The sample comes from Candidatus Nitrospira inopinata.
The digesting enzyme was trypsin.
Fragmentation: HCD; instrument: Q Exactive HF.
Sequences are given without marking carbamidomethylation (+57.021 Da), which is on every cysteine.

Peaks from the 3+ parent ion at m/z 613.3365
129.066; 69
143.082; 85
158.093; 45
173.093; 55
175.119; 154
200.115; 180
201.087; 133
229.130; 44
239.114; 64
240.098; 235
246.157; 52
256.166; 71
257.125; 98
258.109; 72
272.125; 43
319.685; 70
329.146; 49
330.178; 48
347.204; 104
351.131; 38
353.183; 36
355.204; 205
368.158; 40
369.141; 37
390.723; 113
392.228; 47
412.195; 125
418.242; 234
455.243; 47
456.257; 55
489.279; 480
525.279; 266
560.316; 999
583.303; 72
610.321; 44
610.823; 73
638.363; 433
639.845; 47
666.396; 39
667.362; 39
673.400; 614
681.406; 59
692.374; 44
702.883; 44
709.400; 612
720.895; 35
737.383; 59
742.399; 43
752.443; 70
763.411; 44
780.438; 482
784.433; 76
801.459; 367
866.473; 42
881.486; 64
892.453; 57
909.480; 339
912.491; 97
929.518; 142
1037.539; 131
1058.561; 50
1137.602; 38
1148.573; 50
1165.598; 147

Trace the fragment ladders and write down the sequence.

The 3+ precursor ion, m/z 613.3365, has neutral mass 1836.988 Da.

Start at 19.018 (water plus a proton) and follow the y series from the C-terminus:
y1 175.119: +156.101 = R
y2 246.157: +71.038 = A
y3 347.204: +101.047 = T
y4 418.242: +71.038 = A
y5 489.279: +71.037 = A
y6 560.316: +71.037 = A
y7 673.400: +113.084 = L/I
y8 801.459: +128.059 = Q
y9 929.518: +128.059 = Q
y10 1058.561: +129.043 = E
The last y ion falls 779.43 short of MH+, which corresponds to an unresolved gap

The b series is read from the N-terminus and starts from a proton (1.007):
b? 200.115: +199.108 = a gap that could be A + Q
b? 412.195: +212.080 = a gap that could be D + P
b? 525.279: +113.084 = L/I
b? 638.363: +113.084 = L/I
b? 709.400: +71.037 = A
b? 780.438: +71.038 = A
b? 909.480: +129.042 = E
b? 1037.539: +128.059 = Q
b? 1165.598: +128.059 = Q

These steps get as far as [199.108][212.080]LLAAEQQLAAATAR, leaving the gaps open. Read L as L or I.

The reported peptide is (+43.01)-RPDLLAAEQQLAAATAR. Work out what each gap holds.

199.108 Da is (+43.01)-R, whose residues add up to 199.107.
212.080 Da is PD, whose residues add up to 212.080.
Calculated mass 1836.981 Da; observed 1836.988 Da.

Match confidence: 0.85
Fragment annotation: 143.082 int(AA), 158.093 y1-17, 173.093 int(AT), 175.119 y1, 200.115 b1, 201.087 int(AE), 229.130 y2-17, 240.098 int(EQ-18), 246.157 y2, 256.166 int(LAA), 257.125 int(QQ), 258.109 int(EQ), 272.125 int(AAE), 319.685 b5(2+), 329.146 int(AEQ), 330.178 y3-17, 347.204 y3, 355.204 b6(2+), 390.723 b7(2+), 392.228 y8-18(2+), 412.195 b3, 418.242 y4, 455.243 b8(2+), 456.257 y9-18(2+), 489.279 y5, 525.279 b4, 560.316 y6, 583.303 b10(2+), 638.363 b5, 639.845 b11(2+), 673.400 y7, 681.406 a6, 692.374 b6-17, 709.400 b6, 752.443 a7, 763.411 b7-17, 780.438 b7, 784.433 y8-17, 801.459 y8, 881.486 a8, 892.453 b8-17, 909.480 b8, 912.491 y9-17, 929.518 y9, 1037.539 b9, 1058.561 y10, 1137.602 a10, 1148.573 b10-17, 1165.598 b10